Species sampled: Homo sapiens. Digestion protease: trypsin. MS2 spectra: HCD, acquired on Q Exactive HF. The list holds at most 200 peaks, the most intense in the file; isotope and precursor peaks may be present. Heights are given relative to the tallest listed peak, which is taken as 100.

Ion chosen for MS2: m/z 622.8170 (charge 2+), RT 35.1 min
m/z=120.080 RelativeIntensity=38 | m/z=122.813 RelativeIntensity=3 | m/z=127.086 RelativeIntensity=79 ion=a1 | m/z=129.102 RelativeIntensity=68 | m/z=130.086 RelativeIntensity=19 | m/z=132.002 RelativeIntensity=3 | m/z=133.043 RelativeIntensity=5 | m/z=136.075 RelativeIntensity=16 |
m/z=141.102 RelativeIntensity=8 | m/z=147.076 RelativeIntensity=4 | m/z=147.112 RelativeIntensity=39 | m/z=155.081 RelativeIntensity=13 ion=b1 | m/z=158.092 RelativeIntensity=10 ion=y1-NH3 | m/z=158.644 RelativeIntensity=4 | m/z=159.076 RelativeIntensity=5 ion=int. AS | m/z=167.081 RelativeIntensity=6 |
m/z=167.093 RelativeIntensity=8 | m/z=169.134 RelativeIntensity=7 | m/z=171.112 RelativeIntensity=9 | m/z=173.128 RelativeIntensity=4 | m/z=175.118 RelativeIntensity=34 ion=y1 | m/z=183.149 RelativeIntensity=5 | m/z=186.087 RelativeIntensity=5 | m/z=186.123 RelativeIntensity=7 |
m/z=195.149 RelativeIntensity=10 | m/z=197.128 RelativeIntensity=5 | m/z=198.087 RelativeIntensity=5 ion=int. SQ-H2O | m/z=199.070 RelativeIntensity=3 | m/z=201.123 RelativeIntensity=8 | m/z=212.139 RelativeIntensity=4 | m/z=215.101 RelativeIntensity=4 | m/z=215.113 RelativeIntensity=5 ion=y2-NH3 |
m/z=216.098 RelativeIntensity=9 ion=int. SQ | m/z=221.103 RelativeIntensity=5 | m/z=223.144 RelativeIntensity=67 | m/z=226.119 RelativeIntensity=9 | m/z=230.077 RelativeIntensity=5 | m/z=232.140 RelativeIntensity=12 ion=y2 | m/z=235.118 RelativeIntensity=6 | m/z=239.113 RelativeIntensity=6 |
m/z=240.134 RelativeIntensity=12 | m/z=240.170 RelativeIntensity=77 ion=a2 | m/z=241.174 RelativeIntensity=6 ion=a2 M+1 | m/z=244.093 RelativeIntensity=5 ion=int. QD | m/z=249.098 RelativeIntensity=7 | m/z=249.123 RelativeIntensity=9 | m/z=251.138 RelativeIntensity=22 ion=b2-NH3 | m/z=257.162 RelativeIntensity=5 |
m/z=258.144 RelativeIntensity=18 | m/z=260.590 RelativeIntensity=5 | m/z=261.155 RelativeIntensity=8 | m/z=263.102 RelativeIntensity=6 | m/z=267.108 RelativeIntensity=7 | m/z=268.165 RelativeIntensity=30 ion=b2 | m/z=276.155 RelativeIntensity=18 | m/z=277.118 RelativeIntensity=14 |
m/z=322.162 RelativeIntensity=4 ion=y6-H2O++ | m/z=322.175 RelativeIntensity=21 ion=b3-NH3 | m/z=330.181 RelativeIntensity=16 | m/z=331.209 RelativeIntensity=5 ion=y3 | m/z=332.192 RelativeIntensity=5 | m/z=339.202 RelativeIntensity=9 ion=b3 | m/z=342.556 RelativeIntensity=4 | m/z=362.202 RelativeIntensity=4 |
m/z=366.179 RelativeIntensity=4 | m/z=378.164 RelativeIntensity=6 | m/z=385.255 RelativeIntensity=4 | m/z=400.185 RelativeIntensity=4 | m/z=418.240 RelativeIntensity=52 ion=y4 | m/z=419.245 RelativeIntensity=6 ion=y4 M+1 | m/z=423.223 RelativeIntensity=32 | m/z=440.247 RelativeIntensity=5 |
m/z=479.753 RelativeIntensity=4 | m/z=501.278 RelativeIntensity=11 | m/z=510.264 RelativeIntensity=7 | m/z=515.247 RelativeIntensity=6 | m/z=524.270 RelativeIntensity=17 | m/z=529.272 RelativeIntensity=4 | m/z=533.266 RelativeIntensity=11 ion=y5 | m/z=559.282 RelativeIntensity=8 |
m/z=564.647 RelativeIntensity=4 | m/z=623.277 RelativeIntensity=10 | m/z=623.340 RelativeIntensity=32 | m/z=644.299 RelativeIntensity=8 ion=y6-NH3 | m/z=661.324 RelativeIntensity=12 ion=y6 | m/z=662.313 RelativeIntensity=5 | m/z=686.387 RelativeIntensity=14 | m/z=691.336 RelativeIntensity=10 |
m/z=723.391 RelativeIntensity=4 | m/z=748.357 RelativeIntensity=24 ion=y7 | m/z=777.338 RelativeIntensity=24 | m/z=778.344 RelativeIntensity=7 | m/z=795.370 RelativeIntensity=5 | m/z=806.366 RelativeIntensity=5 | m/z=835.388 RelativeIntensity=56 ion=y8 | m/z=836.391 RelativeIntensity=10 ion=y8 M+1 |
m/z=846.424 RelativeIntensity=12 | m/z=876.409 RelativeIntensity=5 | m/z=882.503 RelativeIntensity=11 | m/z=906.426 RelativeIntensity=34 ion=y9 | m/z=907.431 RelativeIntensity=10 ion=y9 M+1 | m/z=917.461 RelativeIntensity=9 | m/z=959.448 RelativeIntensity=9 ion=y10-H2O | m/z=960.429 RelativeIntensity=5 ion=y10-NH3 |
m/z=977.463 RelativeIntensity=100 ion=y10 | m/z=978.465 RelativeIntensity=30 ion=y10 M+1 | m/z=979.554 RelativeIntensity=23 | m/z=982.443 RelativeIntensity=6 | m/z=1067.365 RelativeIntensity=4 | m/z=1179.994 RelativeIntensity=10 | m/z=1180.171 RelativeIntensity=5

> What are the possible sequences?
[Delta:H(2)C(2)]-QIAASSQDSVGR - very likely

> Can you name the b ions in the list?
b1, b2 and b3.

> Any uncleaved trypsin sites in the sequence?
Missed sites: 0.

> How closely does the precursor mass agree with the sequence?
The calculated m/z comes out at 622.8151, for an error of +3.0 ppm.

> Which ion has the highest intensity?
mz=977.463; ion=y10; description=the last 10 residues (AASSQDSVGR), charge 1+